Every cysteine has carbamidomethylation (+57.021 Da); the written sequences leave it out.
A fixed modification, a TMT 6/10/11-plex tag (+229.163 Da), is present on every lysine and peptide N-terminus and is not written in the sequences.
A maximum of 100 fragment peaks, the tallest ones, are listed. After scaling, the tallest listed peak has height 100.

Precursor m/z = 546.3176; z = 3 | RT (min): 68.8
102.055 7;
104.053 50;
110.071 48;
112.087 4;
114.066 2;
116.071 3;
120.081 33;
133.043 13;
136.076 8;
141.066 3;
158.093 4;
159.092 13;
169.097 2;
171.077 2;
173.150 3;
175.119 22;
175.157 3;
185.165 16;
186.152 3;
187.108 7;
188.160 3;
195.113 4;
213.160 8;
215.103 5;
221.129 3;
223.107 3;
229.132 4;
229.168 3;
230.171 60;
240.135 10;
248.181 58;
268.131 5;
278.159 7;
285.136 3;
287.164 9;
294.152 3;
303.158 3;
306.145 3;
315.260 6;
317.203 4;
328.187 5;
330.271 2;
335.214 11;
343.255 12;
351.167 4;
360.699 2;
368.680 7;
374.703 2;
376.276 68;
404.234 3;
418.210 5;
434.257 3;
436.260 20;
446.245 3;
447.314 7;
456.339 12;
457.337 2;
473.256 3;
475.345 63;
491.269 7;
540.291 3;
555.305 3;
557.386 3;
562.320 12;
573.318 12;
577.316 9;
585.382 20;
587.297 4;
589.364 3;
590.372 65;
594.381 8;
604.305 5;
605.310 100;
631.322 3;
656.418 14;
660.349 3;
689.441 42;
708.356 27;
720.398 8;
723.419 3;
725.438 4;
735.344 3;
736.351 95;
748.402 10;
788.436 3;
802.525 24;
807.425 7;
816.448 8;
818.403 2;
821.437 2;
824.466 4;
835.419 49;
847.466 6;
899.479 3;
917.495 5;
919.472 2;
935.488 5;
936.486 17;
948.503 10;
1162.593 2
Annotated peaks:
605.310 b4
736.351 b5
376.276 y1
590.372 y3
475.345 y2
230.171 intact tag
104.053 imm. M
835.419 b6
689.441 y4
708.356 a5
802.525 y5
185.165 internal VI-CO
948.503 b7
577.316 a4
213.160 internal VI
491.269 b3
807.425 a6
187.108 internal VD-CO
215.103 internal VD
328.187 internal IVD
317.203 b1
587.297 b4-H2O
404.234 b2
473.256 b3-H2O
457.337 y2-H2O
1162.593 b9
Rank 1: SSSNMVIVDVK (almost certain, 99%)
PTMs: only the fixed ones; Intensity explained: 57%; Bonds covered: 10 of 10; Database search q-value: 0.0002; Observed mass: 1635.931 Da

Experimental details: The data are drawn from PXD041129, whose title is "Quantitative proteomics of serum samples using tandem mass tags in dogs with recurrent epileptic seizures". This one is from Canis lupus. Sample conditions: material: serum. Digestion: trypsin. Instrument | Q Exactive.